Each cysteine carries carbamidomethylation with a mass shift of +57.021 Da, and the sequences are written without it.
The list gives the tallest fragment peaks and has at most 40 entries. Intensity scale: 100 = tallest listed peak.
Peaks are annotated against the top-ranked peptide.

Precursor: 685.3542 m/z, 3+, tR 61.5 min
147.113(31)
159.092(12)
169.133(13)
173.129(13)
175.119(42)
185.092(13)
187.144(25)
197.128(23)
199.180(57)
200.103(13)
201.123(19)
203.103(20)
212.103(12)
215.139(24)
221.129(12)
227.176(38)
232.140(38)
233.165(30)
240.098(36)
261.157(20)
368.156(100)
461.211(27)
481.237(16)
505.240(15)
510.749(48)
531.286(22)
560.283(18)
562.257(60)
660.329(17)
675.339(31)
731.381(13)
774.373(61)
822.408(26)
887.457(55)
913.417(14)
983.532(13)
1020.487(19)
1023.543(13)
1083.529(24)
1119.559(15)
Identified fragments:
mz,ion
175.119,y1
232.140,y2
505.240,y5
562.257,y6
675.339,y7
822.408,y8
197.128,b2
1020.487,b9
510.749,b9^2+
1119.559,b10
560.283,b10^2+
887.457,b8-H2O
169.133,a2
Rank 1: VPGLHHTYDVLFLGTGDGR
Confidence: high, 99%
Elemental formula: C93H140N26O27; Monoisotopic mass: 2053.0381 Da; Matched intensity: 37%; Bond coverage: 9 of 18; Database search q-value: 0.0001; Source protein: Semaphorin-4B (SEMA4B, Q9NPR2); Protein positions: 454-472; Precursor neutral mass: 2053.041 Da

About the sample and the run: The sample was obtained from Homo sapiens. Recorded for this sample: strain: RT-112; material: cultured cells; genotype: empty vector control; health: urothelial carcinoma; medium: DMEM GlutaMAX with 10% fetal calf serum. Digestion: trypsin. Recorded with HCD fragmentation (instrument: Q Exactive).